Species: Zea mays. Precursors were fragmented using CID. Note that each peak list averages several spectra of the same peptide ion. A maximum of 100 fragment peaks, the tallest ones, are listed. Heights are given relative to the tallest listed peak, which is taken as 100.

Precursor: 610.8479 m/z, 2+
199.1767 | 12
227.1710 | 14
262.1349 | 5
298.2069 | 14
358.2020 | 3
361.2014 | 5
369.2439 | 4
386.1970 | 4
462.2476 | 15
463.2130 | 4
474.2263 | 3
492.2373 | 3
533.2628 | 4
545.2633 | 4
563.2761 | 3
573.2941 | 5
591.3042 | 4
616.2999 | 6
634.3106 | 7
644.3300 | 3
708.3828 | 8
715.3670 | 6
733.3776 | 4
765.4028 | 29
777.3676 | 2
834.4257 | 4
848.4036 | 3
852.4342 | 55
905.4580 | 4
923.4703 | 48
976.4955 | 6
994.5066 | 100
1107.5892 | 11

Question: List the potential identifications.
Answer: LLAASGVFTVDK (prob. 99%)

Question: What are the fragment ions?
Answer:
- a2+, 199.1767
- b2+, 227.1710
- y2+, 262.1349
- b3+, 298.2069
- y3+, 361.2014
- b4+, 369.2439
- y4+, 462.2476
- int(FTVD), 463.2130
- y5-H2O+, 591.3042
- y6+, 708.3828
- y7+, 765.4028
- y8-H2O+, 834.4257
- y8+, 852.4342
- y9-H2O+, 905.4580
- y9+, 923.4703
- y10-H2O+, 976.4955
- y10+, 994.5066
- y11+, 1107.5892

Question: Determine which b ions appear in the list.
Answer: b2, b3 and b4.